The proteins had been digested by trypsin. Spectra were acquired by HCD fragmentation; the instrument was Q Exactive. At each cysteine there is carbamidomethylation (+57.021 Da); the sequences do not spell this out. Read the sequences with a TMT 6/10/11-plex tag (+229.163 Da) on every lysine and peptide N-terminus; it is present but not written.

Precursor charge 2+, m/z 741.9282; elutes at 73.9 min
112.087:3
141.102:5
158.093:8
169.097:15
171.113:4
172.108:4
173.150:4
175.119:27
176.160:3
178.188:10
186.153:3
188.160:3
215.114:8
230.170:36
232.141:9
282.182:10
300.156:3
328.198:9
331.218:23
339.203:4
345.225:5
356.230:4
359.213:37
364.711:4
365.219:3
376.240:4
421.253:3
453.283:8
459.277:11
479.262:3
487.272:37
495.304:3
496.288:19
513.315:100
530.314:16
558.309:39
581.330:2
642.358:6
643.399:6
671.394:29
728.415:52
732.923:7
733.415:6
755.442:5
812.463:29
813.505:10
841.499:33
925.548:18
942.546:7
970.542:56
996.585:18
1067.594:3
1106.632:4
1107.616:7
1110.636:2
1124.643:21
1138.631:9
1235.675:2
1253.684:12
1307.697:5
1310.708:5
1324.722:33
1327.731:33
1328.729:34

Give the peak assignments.
| m/z | ion |
|---|---|
| 175.119 | y1 +R |
| 232.141 | y2 +G |
| 345.225 | y3 +L |
| 513.315 | y5 +PA |
| 642.358 | y6 +E |
| 755.442 | y7 +L |
| 812.463 | y8 +G |
| 925.548 | y9 +L |
| 996.585 | y10 +A |
| 1124.643 | y11 +Q |
| 359.213 | b1 +E |
| 487.272 | b2 +Q |
| 558.309 | b3 +A |
| 671.394 | b4 +L |
| 728.415 | b5 +G |
| 841.499 | b6 +L |
| 970.542 | b7 +E |
| 1067.594 | b8 +P |
| 1138.631 | b9 +A |
| 158.093 | y1-NH3 |
| 215.114 | y2-NH3 |
| 328.198 | y3-NH3 |
| 496.288 | y5-NH3 |
| 1106.632 | y11-H2O |
| 1107.616 | y11-NH3 |
| 331.218 | a1 |
| 459.277 | a2 |
| 530.314 | a3 |
| 643.399 | a4 |
| 813.505 | a6 |
| 942.546 | a7 |
| 1110.636 | a9 |
| 732.923 | prec-H2O²⁺ |
| 733.415 | prec-NH3²⁺ |
| 141.102 | int PA-CO |
| 169.097 | int PA |
| 171.113 | int LG |
| 282.182 | int PAL |
| 300.156 | int GLE |
| 339.203 | int PALG |
| 112.087 | imm. R-NH3 |
| 230.170 | cleaved tag |

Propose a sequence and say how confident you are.
1. EQALGLEPALGR (0.99)

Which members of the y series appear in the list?
y1, y2, y3, y5, y6, y7, y8, y9, y10 and y11.